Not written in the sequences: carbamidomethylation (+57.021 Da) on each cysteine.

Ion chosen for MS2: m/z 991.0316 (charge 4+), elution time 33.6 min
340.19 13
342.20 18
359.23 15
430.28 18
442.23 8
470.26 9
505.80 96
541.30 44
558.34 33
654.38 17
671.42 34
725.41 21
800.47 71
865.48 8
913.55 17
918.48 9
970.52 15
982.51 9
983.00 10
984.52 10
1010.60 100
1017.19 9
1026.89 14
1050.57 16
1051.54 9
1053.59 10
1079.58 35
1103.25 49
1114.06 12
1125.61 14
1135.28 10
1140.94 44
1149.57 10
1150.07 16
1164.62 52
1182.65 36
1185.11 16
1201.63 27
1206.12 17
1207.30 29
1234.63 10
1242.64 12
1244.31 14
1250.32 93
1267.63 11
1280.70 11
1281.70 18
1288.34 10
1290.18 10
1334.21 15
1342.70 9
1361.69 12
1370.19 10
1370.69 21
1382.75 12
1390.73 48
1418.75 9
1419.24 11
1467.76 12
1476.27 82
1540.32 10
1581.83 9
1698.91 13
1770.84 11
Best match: VIEQALASAGLKPSQVSFVEAHGTGTSLGDPIELQALAR (confident, 99%)
Matched intensity: 80%; Bonds covered: 24 of 38; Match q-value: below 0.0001; Protein match: Polyketide synthase (MXAN_4528, Q1D3S7); Order taken from the database: V1-I2, G10-L11, P13-Q15, S17-A21, G23-T26, S27-L28, L37-R39
Assigned peaks:
ion	m/z
y9+	1010.60
y9++	505.80
y37+++	1250.32
b30++	1476.27
y7+	800.47
y35+++	1164.62
y33+++	1103.25
y27++	1390.73
y34+++	1140.94
b5+	541.30
y11+	1182.65
y32+++	1079.58
y6+	671.42
y5+	558.34
y36+++	1207.30
b36+++	1201.63
b7+	725.41
y4+	430.28
b3+	342.20
b6+	654.38
y8+	913.55
y23++	1185.11
y31+++	1050.57
y3+	359.23
y30+++	1026.89
y10+	1125.61
y17+	1698.91
int(PIE)	340.19
y13+	1382.75
b30-NH3++	1467.76
b30+++	984.52
b34+++	1135.28
b11+	1053.59
b26++	1290.18
y24++	1234.63
b29++	1418.75
y18++	918.48
b4+	470.26
int(IEQA)	442.23
b9-H2O+	865.48

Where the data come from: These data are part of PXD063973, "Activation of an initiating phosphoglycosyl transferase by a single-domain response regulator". The sample was prepared from Myxococcus xanthus DK 1622. Recorded for this sample: strain: DK1622 background; material: cells. Digested with trypsin. The spectra come from Orbitrap Exploris 480, and fragmentation was by HCD.